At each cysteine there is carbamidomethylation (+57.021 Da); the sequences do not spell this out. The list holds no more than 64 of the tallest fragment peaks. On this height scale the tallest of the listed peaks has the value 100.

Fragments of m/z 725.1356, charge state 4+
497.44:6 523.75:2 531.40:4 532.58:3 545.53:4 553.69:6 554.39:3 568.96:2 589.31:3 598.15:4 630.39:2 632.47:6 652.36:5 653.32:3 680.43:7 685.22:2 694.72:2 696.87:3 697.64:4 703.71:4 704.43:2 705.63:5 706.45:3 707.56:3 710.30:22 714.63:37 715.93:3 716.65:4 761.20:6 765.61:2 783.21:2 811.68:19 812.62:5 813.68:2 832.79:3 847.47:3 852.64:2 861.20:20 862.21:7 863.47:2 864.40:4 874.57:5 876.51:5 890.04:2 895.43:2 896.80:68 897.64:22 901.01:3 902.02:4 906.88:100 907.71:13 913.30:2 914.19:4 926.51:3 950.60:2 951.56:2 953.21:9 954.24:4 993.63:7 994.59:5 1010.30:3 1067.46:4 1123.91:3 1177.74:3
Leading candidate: (+43.01)-HPGFAVLNNIAVTQEGRPLFENRFK
Match probability: 0.75
Lower-ranked matches: anything else (0.25)
Neutral mass: 2896.513 Da
Matched peaks:
ion	m/z
b6	652.36
b6 iso1	653.32
b7	765.61
y13(2+)	811.68
y14(2+)	861.20
y15(2+)	896.80
y24(3+)	906.88
y16(2+)	953.21
b9	993.63
b9 iso1	994.59
b11	1177.74

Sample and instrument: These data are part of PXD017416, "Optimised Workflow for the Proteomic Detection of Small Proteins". The biological source of the sample is Bacillus subtilis subsp. subtilis str. 168. Conditions of this sample: strain: 168 trp+; material: cells; extract: Lys-C digest; method: LTQ Orbitrap Elite, CID. Fragmentation: CID. Fragment tolerance: 0.5 m/z.